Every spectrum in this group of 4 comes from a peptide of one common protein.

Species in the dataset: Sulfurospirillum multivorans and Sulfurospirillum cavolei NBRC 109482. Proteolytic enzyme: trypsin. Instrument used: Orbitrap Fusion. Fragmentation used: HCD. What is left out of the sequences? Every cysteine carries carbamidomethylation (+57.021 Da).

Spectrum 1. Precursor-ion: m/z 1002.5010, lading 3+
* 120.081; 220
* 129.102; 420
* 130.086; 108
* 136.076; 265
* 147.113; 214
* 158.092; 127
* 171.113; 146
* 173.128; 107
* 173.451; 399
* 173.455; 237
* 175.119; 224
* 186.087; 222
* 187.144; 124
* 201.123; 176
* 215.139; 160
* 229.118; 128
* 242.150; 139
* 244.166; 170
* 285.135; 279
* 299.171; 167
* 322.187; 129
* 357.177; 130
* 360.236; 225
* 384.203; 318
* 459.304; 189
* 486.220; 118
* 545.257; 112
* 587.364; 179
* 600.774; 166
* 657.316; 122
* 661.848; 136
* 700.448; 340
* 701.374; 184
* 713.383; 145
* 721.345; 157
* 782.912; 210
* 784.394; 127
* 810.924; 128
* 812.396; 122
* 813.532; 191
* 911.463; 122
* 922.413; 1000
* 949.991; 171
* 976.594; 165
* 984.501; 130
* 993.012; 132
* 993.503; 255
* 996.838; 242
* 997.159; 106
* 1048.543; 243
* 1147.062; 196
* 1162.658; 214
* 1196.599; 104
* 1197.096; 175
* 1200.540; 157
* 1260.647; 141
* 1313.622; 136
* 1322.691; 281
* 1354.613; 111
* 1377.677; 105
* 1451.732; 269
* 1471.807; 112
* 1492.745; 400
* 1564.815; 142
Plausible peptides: {"LDQEKVDDEQLQLECGEYILQVGKR": "very strong, 99%"}
Labelled peaks: y6+ (700.448), y11+ (1322.691), y12+ (1451.732), immonium Y (136.076), y3+ (360.236), y1+ (175.119), y10+ (1162.658), y13++ (782.912), y19++ (1147.062), y7+ (813.532), y4+ (459.304), y5+ (587.364), a2+ (201.123), y20++ iso1 (1197.096), b10++ (600.774), y8+ (976.594), b10+ (1200.540), b12++ (721.345), b6+ (713.383), y13+ (1564.815), y21++ (1260.647), int(QL) (242.150), y11++ (661.848), b11+ (1313.622), b3+ (357.177), b2+ (229.118), y1-NH3+ (158.092), b11++ (657.316), b4+ (486.220), y20++ (1196.599)

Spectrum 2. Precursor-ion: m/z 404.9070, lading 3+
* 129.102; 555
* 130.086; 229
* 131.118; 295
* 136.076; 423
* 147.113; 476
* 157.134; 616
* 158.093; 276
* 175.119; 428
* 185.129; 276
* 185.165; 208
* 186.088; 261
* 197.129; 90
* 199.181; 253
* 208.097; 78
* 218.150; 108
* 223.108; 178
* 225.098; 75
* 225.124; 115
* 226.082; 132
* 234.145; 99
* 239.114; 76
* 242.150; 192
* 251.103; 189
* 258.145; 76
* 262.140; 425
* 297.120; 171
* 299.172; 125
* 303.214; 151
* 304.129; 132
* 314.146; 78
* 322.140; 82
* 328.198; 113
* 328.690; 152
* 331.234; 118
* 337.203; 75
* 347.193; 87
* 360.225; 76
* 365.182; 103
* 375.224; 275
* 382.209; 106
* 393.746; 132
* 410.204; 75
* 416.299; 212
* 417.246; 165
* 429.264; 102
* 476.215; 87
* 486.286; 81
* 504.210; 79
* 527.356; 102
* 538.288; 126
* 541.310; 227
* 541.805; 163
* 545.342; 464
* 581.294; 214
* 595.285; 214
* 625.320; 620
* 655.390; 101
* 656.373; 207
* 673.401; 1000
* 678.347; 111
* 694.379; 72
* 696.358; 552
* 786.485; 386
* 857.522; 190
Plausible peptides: {"IQNAIQEIKR": "very strong, 99%"}
Labelled peaks: y5+ (673.401), y4+ (545.342), y1+ (175.119), y6+ (786.485), y1-NH3+ (158.093), y9-H2O++ (541.310), y3+ (416.299), y5-NH3+ (656.373), b2+ (242.150), y7+ (857.522), y9-NH3++ (541.805), y5-NH3++ (328.690), y2+ (303.214), y6++ (393.746), int(NAI) (299.172), b2-NH3+ (225.124), a3+ (328.198), y7++ (429.264), y5-H2O+ (655.390), y8++ (486.286), int(QNA) (314.146), y5++ (337.203), b4-NH3+ (410.204)
Likely also present: LASYLDK (2+, m/z 405.22): y1+ (147.113), b2+ (185.129), y2+ (262.140), y3+ (375.224), y4+ (538.288), y5+ (625.320), y6+ (696.358)

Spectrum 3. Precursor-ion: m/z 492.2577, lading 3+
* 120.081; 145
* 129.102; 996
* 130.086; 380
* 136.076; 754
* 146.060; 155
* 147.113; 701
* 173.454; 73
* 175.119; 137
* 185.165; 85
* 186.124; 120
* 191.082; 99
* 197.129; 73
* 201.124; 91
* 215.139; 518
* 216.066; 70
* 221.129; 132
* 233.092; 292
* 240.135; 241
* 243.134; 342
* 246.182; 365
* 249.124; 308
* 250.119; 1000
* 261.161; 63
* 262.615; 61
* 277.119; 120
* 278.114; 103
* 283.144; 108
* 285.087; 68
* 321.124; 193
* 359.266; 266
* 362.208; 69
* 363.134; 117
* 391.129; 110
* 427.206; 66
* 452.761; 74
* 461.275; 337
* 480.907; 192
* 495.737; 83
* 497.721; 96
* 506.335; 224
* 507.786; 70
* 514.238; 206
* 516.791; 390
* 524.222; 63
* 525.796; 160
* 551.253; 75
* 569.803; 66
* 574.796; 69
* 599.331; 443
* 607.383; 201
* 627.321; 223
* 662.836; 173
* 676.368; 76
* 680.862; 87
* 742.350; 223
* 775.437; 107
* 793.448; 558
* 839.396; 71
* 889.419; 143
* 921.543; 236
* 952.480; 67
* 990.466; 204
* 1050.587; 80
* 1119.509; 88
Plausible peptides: {"NYFEKGETFLVK": "very strong, 99%"}
Labelled peaks: a2+ (250.119), y1-H2O+ (129.102), immonium Y (136.076), y1+ (147.113), y7+ (793.448), y10++ (599.331), y9-H2O++ (516.791), y1-NH3+ (130.086), y2+ (246.182), y8++ (461.275), int(TF) (249.124), y3+ (359.266), y8+ (921.543), y4+ (506.335), y5+ (607.383), y9++ (525.796), immonium F (120.081), int(TF-CO) (221.129), int(KG) (186.124), int(FE) (277.119), y7-H2O+ (775.437), b2+ (278.114), y11++ (680.862), y9+ (1050.587), y8-NH3++ (452.761), int(TFL) (362.208), int(FL) (261.161)
Likely also present: IEIETFDLSHDR (3+, m/z 492.24): y1+ (175.119), b2+ (243.134), y3+ (427.206), y4+ (514.238), y5+ (627.321), y6+ (742.350), y7+ (889.419), y8+ (990.466), y9+ (1119.509)

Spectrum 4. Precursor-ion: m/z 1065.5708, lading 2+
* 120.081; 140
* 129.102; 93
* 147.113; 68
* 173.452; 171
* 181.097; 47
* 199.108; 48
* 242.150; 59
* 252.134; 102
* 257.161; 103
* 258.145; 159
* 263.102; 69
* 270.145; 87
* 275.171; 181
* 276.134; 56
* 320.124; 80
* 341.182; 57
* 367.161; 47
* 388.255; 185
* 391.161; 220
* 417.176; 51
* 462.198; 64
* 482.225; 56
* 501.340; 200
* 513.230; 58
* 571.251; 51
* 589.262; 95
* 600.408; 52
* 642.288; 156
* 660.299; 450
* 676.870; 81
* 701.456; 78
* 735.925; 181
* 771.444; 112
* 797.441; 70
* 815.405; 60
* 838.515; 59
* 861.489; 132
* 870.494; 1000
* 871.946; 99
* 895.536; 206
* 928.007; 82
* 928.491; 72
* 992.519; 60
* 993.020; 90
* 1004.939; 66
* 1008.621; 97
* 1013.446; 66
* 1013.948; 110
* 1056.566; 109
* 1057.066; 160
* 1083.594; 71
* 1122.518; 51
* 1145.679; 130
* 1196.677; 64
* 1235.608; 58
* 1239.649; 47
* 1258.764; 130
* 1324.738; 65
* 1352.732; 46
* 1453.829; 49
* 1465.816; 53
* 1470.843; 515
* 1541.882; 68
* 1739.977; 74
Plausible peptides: {"AGFDPTAPDLHLGHTVLLQK": "very strong, 99%"}
Labelled peaks: y16++ (870.494), y13+ (1470.843), b7+ (660.299), b4+ (391.161), y8+ (895.536), y4+ (501.340), y3+ (388.255), y2+ (275.171), y13++ (735.925), p-NH3++ (1057.066), y2-NH3+ (258.145), b7-H2O+ (642.288), immonium F (120.081), y16-H2O++ (861.489), y10+ (1145.679), y11+ (1258.764), y14++ (771.444), p-H2O++ (1056.566), y2-H2O+ (257.161), int(PTA-H2O) (252.134), b17++ (871.946), y9+ (1008.621), b6+ (589.262), y1-H2O+ (129.102), y18-NH3++ (993.020), int(PTA) (270.145), y17++ (928.007), int(GFD) (320.124), y6+ (701.456), y16+ (1739.977), b18++ (928.491), int(FD) (263.102), y14+ (1541.882), y1+ (147.113), b16++ (815.405), b19++ (992.519), y7+ (838.515), int(LQ) (242.150), b12+ (1235.608), int(PTAPD) (482.225), b3+ (276.134), y5+ (600.408), b11+ (1122.518), int(GFDP) (417.176), b6-H2O+ (571.251), y13-NH3+ (1453.829), int(PT) (199.108), int(PT-H2O) (181.097)

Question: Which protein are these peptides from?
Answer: Tyrosine--tRNA ligase (tyrS, A0AA86DZ68, Sulfurospirillum multivorans).

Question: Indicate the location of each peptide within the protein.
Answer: IQNAIQEIKR (5-14), NYFEKGETFLVK (31-42), AGFDPTAPDLHLGHTVLLQK (43-62), LDQEKVDDEQLQLECGEYILQVGKR (371-395).

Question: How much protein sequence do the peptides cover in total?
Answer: 67 of 403 residues covered (17%).